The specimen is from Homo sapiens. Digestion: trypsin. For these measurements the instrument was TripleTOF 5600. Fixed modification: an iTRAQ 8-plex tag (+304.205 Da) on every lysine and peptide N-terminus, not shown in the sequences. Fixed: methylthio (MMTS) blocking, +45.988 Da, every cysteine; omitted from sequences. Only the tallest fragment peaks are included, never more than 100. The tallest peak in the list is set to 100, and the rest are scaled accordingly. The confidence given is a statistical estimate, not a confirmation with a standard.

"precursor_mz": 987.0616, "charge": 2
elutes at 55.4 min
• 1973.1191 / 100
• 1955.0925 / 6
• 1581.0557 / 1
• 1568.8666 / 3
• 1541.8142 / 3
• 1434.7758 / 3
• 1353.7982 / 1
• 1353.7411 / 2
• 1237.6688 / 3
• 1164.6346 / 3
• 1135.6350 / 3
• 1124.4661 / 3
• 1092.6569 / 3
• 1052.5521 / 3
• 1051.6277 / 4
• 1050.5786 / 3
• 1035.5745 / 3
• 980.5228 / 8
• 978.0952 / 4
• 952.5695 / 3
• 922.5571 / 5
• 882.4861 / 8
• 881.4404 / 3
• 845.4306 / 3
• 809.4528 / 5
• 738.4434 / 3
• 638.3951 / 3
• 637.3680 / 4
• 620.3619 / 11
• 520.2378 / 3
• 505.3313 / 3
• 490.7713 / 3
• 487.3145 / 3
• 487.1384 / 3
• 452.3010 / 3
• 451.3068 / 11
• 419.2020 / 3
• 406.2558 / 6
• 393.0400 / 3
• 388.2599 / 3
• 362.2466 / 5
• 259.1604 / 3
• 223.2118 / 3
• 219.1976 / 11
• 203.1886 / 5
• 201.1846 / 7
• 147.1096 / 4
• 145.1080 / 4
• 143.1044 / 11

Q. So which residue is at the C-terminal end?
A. K (lysine).

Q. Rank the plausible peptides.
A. TVDNFVALATGEK
Match probability: 0.99

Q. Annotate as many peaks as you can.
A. y1 = 451.3068, y3 = 637.3680, y4 = 738.4434, y5 = 809.4528, y6 = 922.5571, y8 = 1092.6569, y10 = 1353.7411, b1 = 406.2558, b2 = 505.3313, b3 = 620.3619, b6 = 980.5228, b8 = 1164.6346, b2-18 = 487.3145

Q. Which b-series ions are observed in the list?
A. b1, b2, b3, b6 and b8.